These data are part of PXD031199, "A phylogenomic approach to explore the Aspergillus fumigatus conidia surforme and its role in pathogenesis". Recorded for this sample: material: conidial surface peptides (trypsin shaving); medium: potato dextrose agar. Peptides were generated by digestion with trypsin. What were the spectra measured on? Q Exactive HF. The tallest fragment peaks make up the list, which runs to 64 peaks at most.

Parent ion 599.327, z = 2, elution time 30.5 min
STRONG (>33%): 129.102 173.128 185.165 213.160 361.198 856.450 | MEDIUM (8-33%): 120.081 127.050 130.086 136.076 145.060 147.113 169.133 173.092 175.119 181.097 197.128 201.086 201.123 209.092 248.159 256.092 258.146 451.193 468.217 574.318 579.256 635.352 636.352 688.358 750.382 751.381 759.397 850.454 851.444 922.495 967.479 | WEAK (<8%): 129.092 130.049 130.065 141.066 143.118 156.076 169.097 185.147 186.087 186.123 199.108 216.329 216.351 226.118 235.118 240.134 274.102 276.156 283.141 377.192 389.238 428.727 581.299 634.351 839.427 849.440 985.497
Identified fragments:
y1+ +K 147.113
y2+ +E 276.156
y3+ +L 389.238
y5+ +GQ 574.318
y6+ +N 688.358
y7+ +A 759.397
y8+ +P 856.450
y8++ 428.727
y9+ +E 985.497
b2+ +LV 213.160
b9+ 922.495
y1-H2O+ 129.102
y1-NH3+ 130.086
y2-H2O+ 258.146
y8-NH3+ 839.427
y9-H2O+ 967.479
a2+ 185.165
PAN internal 283.141
PANGQ internal 468.217
PANGQL internal 581.299
Candidate: LVEPANGQLEK
Probability correct: 0.99
Runners-up: none close
Monoisotopic mass: 1196.6401 Da
Intensity explained: 46%
Cleavages seen: 8 of 10
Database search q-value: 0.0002
Precursor neutral mass: 1196.639 Da
Order not fixed by the main ion series: L1-V2, G7-Q8